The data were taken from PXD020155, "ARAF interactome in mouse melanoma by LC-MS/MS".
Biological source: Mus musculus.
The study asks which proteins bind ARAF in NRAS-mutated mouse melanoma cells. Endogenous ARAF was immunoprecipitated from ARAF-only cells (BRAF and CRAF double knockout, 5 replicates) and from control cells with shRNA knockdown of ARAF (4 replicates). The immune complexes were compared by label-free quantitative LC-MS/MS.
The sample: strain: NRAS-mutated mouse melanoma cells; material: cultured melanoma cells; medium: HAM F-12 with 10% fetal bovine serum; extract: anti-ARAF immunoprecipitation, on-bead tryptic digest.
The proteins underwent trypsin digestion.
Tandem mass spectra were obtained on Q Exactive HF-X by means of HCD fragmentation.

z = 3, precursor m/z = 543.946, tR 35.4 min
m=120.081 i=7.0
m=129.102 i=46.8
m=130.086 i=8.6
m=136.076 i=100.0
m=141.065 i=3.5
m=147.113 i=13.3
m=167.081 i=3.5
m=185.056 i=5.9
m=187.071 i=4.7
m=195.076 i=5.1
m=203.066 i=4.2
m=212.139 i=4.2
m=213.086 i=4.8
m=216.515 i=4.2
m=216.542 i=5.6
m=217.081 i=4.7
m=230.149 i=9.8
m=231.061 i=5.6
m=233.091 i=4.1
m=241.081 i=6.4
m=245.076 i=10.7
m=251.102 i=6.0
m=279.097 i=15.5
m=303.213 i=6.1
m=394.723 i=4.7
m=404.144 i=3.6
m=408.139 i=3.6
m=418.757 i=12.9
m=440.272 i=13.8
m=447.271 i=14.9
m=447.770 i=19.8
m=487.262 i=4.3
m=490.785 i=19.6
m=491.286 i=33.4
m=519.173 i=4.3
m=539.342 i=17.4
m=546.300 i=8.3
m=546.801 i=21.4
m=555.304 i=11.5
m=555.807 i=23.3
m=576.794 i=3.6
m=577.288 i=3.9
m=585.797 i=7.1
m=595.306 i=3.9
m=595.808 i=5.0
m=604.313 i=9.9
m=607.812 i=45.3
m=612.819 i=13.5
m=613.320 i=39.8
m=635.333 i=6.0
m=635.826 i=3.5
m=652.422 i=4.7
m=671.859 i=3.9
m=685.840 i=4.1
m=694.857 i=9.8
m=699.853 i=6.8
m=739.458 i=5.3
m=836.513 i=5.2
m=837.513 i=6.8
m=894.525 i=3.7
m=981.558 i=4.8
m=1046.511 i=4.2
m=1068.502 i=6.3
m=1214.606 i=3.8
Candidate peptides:
* ADTKPAEELRGWEK (high, 90%)
Modifications: none | Elemental formula: C71H112N20O24 | Monoisotopic mass: 1628.8158 Da | Explained intensity: 19% | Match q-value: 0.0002 | Taxon: Mus musculus | Measured neutral mass: 1628.816 Da
What each peak is: 129.102 = y1-18; 130.086 = y1-17; 147.113 = y1; 187.071 = b2; 394.723 = y6^2; 607.812 = y10^2; 671.859 = y11^2; 1046.511 = y8; 1214.606 = y10